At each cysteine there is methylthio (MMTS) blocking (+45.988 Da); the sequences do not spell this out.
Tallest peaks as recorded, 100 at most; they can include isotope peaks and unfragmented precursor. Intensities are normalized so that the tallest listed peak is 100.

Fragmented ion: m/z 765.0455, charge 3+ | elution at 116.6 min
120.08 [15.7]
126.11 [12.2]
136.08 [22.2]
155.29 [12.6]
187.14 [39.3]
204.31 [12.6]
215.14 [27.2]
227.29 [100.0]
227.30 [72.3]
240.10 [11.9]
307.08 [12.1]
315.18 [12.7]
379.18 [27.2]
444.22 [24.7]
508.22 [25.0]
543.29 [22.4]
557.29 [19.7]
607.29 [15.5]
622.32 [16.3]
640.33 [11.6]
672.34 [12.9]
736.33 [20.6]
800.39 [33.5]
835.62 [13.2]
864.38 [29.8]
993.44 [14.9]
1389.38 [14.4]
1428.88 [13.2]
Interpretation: TLDNLTIVTTDLEQEVEGM(ox)R
Probability: 0.90
Elemental formula: C95H161N25O38S
Calculated mass: 2292.1155 Da
Precursor error: -0.4 ppm
Share of listed intensity explained: 51%
Cleavages seen: 9 of 19
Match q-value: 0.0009
Neutral mass: 2292.115 Da
Order not shown by the fragments: T1-L2, D3-N4, T6-L12, G18-R20
Peaks accounted for: 187.14 a2; 215.14 b2; 315.18 y3-CH4SO; 379.18 y3; 444.22 b4; 508.22 y4; 543.29 y5-CH4SO; 557.29 b5; 607.29 y5; 640.33 b6-H2O; 672.34 y6-CH4SO; 736.33 y6; 800.39 y7-CH4SO; 864.38 y7; 993.44 y8

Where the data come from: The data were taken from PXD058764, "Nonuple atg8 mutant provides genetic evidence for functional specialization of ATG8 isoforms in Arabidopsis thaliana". Species: Arabidopsis thaliana. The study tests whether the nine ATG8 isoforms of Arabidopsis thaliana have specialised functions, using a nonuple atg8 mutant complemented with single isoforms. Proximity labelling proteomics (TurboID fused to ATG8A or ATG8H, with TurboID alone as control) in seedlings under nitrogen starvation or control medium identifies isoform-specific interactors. Sample conditions: strain: Col-0; material: seedlings, 7-day-old; extract: streptavidin pull-down of biotinylated proteins, on-bead trypsin digest. Proteins were digested with trypsin. Fragment spectra were generated by HCD and measured on Orbitrap Exploris 480.